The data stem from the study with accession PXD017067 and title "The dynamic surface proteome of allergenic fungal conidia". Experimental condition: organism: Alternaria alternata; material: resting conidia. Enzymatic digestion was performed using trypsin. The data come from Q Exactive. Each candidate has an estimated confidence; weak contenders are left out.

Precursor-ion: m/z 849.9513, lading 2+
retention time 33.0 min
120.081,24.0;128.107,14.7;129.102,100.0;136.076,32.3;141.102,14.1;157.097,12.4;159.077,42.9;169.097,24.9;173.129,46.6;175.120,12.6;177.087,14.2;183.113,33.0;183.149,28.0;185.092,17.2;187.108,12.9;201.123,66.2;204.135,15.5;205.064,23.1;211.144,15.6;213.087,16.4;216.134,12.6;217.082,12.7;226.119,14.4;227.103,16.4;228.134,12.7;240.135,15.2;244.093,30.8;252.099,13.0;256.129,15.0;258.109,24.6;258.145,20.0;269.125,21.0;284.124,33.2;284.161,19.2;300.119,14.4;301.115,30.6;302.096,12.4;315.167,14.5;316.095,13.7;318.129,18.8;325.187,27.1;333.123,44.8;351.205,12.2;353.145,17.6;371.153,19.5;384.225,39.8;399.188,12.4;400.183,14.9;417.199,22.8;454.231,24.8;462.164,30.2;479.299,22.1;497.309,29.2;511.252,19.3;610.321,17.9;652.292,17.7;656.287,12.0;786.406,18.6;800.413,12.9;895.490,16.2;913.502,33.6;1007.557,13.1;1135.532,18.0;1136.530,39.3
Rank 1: VTTDPASKIPINEGVGT
How sure: moderate, 75%
Alternatives: none close
Explained peaks:
b2 201.123
a2 173.129
y2-H2O 159.077
int. PASK 384.225
b9 913.502
int. DPA 284.124
b2-H2O 183.113
int. NEG 301.115
int. PASKI 497.309
int. PIN 325.187
int. PINE 454.231
b4 417.199
y3-H2O 258.145
int. PINEG 511.252
b3-H2O 284.161
int. TTD 318.129
y8 786.406
int. PINEGV 610.321
b9-H2O 895.490
int. PAS 256.129
int. NEGV 400.183
y4-H2O 315.167
int. TTD-H2O 300.119
y2 177.087
b8 800.413
b4-H2O 399.188